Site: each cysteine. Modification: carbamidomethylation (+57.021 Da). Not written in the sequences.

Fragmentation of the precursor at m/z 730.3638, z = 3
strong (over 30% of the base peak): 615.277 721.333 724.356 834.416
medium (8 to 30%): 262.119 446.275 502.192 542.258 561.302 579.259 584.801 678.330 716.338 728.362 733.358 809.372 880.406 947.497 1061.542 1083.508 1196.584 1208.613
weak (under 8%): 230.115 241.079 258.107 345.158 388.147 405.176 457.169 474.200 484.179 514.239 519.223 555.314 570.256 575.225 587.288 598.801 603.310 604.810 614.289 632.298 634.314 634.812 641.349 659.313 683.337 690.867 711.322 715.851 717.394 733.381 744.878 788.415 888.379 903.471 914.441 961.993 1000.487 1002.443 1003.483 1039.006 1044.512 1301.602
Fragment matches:
* 579.26 = y5
* 678.33 = y6 +V
* 809.37 = y7 +M
* 880.41 = y8 +A
* 788.42 = y14^2
* 614.29 = b5
* 1083.51 = b9
* 542.26 = b9^2
* 1196.58 = b10 +L
* 598.80 = b10^2
* 690.87 = b12^2 +LA
* 724.36 = parent-18^3
Rank 1: IAEWNPEKDLLAMVTEDSK, 90%
Mods: none | Elemental formula: C96H153N23O33S | Theoretical neutral mass: 2188.0722 Da | Mass error: -1.2 ppm | Matched intensity: 34% | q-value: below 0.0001 | Observed mass: 2188.070 Da | Residues the ladder does not order: I1-N5, P6-D9, T15-K19

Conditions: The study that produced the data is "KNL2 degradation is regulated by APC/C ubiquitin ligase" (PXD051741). In terms of species, the sample is from Arabidopsis thaliana. Recorded for this sample: extract: IgG bead affinity purification, in-gel tryptic digest. Enzymatic digestion was performed using trypsin. Mass spectrometer used: maXis.